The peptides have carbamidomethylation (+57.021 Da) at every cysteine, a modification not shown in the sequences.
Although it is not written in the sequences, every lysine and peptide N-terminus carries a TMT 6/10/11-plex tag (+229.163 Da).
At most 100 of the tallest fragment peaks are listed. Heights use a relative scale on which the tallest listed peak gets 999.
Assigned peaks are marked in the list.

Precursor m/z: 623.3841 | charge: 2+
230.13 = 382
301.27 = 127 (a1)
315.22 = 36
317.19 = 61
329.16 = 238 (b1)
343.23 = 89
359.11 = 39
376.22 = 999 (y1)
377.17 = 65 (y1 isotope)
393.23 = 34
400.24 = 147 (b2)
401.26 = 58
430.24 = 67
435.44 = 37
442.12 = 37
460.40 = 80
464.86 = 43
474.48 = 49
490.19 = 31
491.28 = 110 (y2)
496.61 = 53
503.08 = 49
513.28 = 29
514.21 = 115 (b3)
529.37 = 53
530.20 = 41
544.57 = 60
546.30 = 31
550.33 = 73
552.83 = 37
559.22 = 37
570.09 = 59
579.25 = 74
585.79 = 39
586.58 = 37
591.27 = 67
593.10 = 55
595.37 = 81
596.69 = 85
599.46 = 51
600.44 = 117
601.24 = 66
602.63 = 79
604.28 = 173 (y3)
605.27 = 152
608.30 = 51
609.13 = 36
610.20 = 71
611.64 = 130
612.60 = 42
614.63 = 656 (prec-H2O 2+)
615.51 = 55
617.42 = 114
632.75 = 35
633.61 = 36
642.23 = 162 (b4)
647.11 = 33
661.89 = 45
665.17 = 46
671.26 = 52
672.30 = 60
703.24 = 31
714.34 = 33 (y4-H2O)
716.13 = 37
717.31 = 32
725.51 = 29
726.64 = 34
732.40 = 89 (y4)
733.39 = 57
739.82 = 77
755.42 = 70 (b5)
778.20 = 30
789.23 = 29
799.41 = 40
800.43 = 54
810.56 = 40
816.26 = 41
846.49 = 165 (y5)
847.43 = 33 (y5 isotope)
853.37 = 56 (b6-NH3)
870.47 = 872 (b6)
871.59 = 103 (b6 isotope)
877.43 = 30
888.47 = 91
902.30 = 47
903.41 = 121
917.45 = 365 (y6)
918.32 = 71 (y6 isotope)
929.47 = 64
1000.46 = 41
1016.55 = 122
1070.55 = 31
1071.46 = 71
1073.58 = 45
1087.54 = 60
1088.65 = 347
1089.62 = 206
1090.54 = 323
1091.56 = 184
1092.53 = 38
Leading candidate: VANQLDK 0.99
Chemical formula: C49[13C]8H98N12[15N]2O16 | Calculated mass: 1244.7494 Da | Error: +3.4 ppm | Intensity explained: 45% | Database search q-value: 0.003 | Source protein: Protein MTSS 1 (MTSS1, O43312) | Location: 118-124 | Taxon: Homo sapiens | Neutral mass: 1244.754 Da | Stretches of unproven order: none

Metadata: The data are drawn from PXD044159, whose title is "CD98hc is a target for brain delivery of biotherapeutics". The sample analysed here came from Homo sapiens. Proteolytic enzyme: trypsin. Setup: Orbitrap Fusion, CID. Low-resolution MS/MS; allow 0.5 m/z on fragment masses.